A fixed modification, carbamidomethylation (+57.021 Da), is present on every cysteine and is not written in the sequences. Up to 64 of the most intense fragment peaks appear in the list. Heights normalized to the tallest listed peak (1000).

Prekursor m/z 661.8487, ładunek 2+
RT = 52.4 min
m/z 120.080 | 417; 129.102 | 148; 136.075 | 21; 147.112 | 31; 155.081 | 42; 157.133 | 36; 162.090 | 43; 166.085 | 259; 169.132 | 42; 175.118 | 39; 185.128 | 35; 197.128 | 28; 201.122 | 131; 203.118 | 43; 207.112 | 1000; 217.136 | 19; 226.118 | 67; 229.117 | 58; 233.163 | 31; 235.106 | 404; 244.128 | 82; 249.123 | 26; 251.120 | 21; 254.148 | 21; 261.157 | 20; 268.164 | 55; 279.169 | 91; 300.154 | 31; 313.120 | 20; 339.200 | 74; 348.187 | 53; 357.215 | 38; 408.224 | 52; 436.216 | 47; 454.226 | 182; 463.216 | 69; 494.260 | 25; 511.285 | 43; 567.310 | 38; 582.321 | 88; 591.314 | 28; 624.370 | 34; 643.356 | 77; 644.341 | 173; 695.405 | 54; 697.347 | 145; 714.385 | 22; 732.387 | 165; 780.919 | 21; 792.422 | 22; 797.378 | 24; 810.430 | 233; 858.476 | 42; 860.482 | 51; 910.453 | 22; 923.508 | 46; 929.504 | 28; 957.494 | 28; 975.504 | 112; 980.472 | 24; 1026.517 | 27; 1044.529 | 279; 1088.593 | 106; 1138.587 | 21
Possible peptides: {"SFIDKPGIADLF": "high, 99%"}
Mods: none
Elemental formula: C63H95N13O18
Monoisotopic mass: 1321.6918 Da
Mass error: -6.8 ppm
Explained intensity: 68%
Bonds covered: 7 of 11
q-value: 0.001
Termini: one end was not made by the enzyme
Marked peaks: 120.080 -> imm F | 155.081 -> internal-PG | 157.133 -> internal-IA-28 | 166.085 -> y1 | 185.128 -> internal-IA | 201.122 -> internal-ID-28 | 207.112 -> a2 | 229.117 -> internal-ID | 235.106 -> b2 | 244.128 -> internal-DK | 261.157 -> y2-18 | 268.164 -> internal-PGI | 279.169 -> y2 | 300.154 -> internal-IAD | 339.200 -> internal-PGIA | 348.187 -> b3 | 454.226 -> internal-PGIAD | 463.216 -> b4 | 567.310 -> internal-PGIADL | 591.314 -> b5 | 714.385 -> y7-18 | 732.387 -> y7 | 860.482 -> y8 | 929.504 -> b9 | 957.494 -> y9-18 | 975.504 -> y9 | 1026.517 -> b10-18 | 1044.529 -> b10 | 1088.593 -> y10

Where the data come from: Digest: trypsin. For these measurements the instrument was Orbitrap Exploris 480 and fragmentation was done by HCD.